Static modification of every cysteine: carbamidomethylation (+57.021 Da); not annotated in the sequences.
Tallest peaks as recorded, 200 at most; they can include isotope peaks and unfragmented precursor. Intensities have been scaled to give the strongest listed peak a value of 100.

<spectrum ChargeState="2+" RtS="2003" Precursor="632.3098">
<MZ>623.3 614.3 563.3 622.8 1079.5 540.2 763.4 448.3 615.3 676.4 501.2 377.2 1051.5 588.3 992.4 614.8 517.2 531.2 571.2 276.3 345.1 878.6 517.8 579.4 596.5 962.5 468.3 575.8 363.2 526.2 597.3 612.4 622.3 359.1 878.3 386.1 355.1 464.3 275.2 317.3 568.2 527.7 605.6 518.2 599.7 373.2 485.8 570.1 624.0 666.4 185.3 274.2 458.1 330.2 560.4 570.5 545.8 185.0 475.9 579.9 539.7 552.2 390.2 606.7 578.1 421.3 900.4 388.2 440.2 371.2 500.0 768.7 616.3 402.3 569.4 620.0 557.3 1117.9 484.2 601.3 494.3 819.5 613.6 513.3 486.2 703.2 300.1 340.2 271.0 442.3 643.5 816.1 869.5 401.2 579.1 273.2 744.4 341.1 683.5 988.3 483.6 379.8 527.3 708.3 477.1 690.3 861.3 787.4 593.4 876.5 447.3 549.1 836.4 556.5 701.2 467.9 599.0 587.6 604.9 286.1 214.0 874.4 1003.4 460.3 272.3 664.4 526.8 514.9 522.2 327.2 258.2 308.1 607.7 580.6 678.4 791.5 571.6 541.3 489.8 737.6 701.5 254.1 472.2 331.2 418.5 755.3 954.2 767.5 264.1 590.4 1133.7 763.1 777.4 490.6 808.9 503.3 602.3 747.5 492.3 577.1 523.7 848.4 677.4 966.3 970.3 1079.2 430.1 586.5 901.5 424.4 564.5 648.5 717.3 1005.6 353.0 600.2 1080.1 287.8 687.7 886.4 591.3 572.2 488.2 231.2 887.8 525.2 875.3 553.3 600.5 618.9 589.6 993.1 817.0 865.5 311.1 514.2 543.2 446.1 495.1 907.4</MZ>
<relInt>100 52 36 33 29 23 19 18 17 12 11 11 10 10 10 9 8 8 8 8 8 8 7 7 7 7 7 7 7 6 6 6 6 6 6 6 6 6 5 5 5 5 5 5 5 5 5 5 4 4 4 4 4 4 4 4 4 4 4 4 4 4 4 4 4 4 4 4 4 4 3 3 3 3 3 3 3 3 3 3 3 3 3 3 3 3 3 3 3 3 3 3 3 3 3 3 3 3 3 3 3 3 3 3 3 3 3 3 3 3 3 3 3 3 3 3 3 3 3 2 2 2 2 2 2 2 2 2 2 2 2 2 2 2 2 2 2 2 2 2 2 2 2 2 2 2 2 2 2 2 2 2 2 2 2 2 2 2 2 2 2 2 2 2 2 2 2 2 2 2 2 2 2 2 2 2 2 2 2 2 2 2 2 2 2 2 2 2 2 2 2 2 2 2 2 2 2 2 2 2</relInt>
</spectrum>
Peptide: LASNDSIDATTR, firm, 99%
Modifications: none | Calculated monoisotopic mass: 1262.6103 Da | Error: -4.1 ppm | Matched intensity: 29% | Species: Prymnesium parvum
Assigned peaks: 276.3 y2 | 377.2 y3 | 448.3 y4 | 484.2 b5-NH3 | 501.2 b5 | 540.2 y10 2+ | 563.3 y5 | 588.3 b6 | 623.3 p-H2O 2+ | 676.4 y6 | 677.4 y6 isotope | 763.4 y7 | 869.5 b9-H2O | 992.4 y9 | 1079.5 y10

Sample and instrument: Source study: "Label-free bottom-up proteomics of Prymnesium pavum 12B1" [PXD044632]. Sample: Prymnesium parvum. Recorded for this sample: strain: 12B1; material: lyophilized cell pellet; extract: tryptic peptides (urea/SDS lysate). The peptides come from proteins digested with trypsin. The peptide ions were fragmented by CID; the mass spectrometer was Orbitrap Fusion. Fragment masses are of low resolution, good to about 0.5 m/z.